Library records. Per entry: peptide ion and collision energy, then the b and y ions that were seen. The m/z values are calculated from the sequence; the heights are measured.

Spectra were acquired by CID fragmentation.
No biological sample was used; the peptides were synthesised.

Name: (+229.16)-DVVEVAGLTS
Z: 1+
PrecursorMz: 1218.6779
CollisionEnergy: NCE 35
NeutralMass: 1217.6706
moz: [345.197, 444.266, 543.334, 672.377, 771.445, 842.482, 899.504, 1012.588, 1113.635]
i: [30, 80, 140, 470, 549, 539, 669, 999, 589]
ion: ["b1", "b2", "b3", "b4", "b5", "b6", "b7", "b8", "b9"]

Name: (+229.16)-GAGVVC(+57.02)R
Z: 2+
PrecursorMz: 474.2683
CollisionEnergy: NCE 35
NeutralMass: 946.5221
moz: [175.119, 287.192, 295.658, 331.176, 335.150, 358.229, 415.250, 434.218, 514.319, 533.286, 590.308, 613.387, 661.345, 773.418]
i: [300, 70, 10, 50, 60, 120, 220, 180, 729, 70, 250, 999, 140, 380]
ion: ["y1", "b1", "y5++", "y6++", "y2", "b2", "b3", "y3", "b4", "y4", "y5", "b5", "y6", "b6"]

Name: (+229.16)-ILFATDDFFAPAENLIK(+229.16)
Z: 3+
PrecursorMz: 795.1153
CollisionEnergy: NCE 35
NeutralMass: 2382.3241
moz: [343.254, 376.276, 423.268, 456.338, 489.360, 507.313, 542.832, 602.444, 603.407, 616.366, 674.444, 689.900, 716.487, 747.414, 775.492, 845.529, 855.451, 890.518, 916.567, 1005.545, 1013.619, 1084.656, 1152.614, 1231.725, 1299.682, 1370.719]
i: [45, 681, 23, 68, 999, 976, 386, 136, 91, 114, 114, 114, 272, 91, 182, 136, 45, 45, 45, 318, 840, 114, 227, 45, 204, 613]
ion: ["b1", "y1", "y5++", "b2", "y2", "y7++", "y8++", "y3", "b3", "y9++", "b4", "y10++", "y4", "y11++", "b5", "y5", "y13++", "b6", "y6", "b7", "y7", "y8", "b8", "y9", "b9", "b10"]

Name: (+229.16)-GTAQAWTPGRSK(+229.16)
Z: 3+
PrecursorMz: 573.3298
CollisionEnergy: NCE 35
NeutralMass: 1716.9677
moz: [287.192, 376.276, 387.245, 388.239, 437.769, 459.276, 463.308, 530.809, 566.327, 587.335, 619.409, 628.341, 630.357, 658.372, 665.875, 671.857, 676.430, 716.399, 773.483, 844.451, 874.531, 945.499, 1060.610]
i: [55, 444, 444, 166, 222, 222, 555, 389, 55, 500, 111, 444, 333, 999, 444, 222, 55, 611, 999, 278, 166, 555, 55]
ion: ["b1", "y1", "y5++", "b2", "y6++", "b3", "y2", "y7++", "y8++", "b4", "y3", "b10++", "y9++", "b5", "y10++", "b11++", "y4", "y11++", "y5", "b6", "y6", "b7", "y7"]

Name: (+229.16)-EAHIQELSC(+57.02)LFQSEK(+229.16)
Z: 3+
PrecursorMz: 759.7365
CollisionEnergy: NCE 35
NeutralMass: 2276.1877
moz: [359.213, 360.708, 376.276, 404.729, 430.250, 434.242, 469.251, 505.318, 525.793, 567.309, 569.309, 570.800, 592.350, 649.324, 680.393, 705.866, 720.409, 735.379, 779.400, 799.408, 808.451, 843.430, 855.950, 867.477, 886.946, 937.494, 951.467, 959.998, 980.561, 1050.578, 1137.610, 1140.592, 1227.624, 1297.641, 1340.708, 1410.725, 1469.751, 1557.793]
i: [20, 20, 300, 70, 10, 10, 250, 330, 310, 70, 230, 30, 699, 340, 80, 490, 450, 10, 320, 20, 50, 999, 20, 470, 250, 50, 250, 30, 110, 80, 40, 70, 90, 10, 20, 20, 10, 10]
ion: ["b1", "y4++", "y1", "b5++", "b2", "y5++", "b6++", "y2", "b7++", "b3", "b8++", "y7++", "y3", "b9++", "b4", "b10++", "y4", "y10++", "b11++", "y11++", "b5", "b12++", "y12++", "y5", "b13++", "b6", "b14++", "y14++", "y6", "b7", "b8", "y7", "y8", "b9", "y9", "b10", "y10", "b11"]

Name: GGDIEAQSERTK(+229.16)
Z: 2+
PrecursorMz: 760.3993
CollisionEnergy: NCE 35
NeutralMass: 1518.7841
moz: [230.077, 376.276, 477.323, 489.283, 524.801, 543.241, 589.322, 633.424, 645.864, 703.378, 731.889, 849.499, 977.558, 1043.475, 1048.595, 1144.523, 1177.637, 1290.721]
i: [30, 40, 70, 10, 300, 10, 50, 80, 999, 100, 30, 50, 40, 20, 60, 20, 30, 30]
ion: ["b3", "y1", "y2", "y6++", "y7++", "b6", "y8++", "y3", "y9++", "y10++", "y11++", "y5", "y6", "b10", "y7", "b11", "y8", "y9"]

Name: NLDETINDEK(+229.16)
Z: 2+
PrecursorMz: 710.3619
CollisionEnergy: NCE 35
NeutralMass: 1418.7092
moz: [228.134, 343.161, 376.276, 472.204, 474.764, 505.318, 539.285, 573.251, 596.798, 620.345, 653.340, 686.336, 734.388, 800.378, 847.472, 915.405, 948.520, 1044.448, 1077.562, 1192.589]
i: [90, 60, 350, 130, 40, 280, 50, 160, 130, 280, 40, 270, 999, 80, 340, 90, 330, 110, 110, 150]
ion: ["b2", "b3", "y1", "b4", "y6++", "y2", "y7++", "b5", "y8++", "y3", "y9++", "b6", "y4", "b7", "y5", "b8", "y6", "b9", "y7", "y8"]